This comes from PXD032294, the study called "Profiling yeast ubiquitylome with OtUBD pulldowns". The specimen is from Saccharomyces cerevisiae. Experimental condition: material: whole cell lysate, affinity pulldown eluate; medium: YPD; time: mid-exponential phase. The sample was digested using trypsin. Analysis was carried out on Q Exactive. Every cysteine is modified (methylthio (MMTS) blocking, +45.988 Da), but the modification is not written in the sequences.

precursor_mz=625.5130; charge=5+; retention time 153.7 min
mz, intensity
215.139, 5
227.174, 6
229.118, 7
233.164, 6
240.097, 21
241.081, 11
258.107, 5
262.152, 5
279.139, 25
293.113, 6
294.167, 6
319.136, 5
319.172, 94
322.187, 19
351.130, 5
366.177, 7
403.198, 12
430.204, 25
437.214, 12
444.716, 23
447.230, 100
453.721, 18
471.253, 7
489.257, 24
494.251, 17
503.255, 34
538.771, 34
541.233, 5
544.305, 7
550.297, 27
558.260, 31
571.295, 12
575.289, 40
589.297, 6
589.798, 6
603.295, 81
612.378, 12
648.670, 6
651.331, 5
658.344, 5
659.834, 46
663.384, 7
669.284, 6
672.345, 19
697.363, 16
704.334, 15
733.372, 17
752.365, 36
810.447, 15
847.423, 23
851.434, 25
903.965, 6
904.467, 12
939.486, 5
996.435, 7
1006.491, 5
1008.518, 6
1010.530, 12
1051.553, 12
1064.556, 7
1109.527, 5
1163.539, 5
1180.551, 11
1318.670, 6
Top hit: HRHLNM[Oxidation]TVAELFLDIHAIYEEQQGSR
Assignment confidence: 99%
Modified residues: oxidation on M6; Molecular formula: C136H211N41O42S; Calculated monoisotopic mass: 3122.5356 Da; Backbone bonds with an ion: 20 of 25; Stretches of unproven order: H1-R2, H3-L4, L13-D14, Y19-E20, S25-R26
Interpreted peaks: 229.118 internal LD; 240.097 internal EQ-H2O; 258.107 internal EQ; 262.152 y2; 279.139 y5-H2O^2+; 293.113 internal YE; 294.167 b2; 319.172 y3; 322.187 internal IHA; 366.177 internal DIH; 403.198 b6^2+; 430.204 y4-NH3; 437.214 internal DIHA; 444.716 b7-H2O^2+; 447.230 y4; 453.721 b7^2+; 489.257 b12^3+; 494.251 b8-H2O^2+; 503.255 b8^2+; 538.771 b9^2+; 544.305 b4; 558.260 y5-NH3; 575.289 y5; 603.295 b10^2+; 648.670 b16^3+; 651.331 b11-NH3^2+; 658.344 b5; 659.834 b11^2+; 672.345 b17^3+; 704.334 y6; 733.372 b12^2+; 847.423 b14^2+; 903.965 b15^2+; 904.467 b15^2+ M+1; 996.435 y8; 1064.556 b18^2+; 1109.527 y9; 1163.539 y10-NH3; 1180.551 y10; 1318.670 b11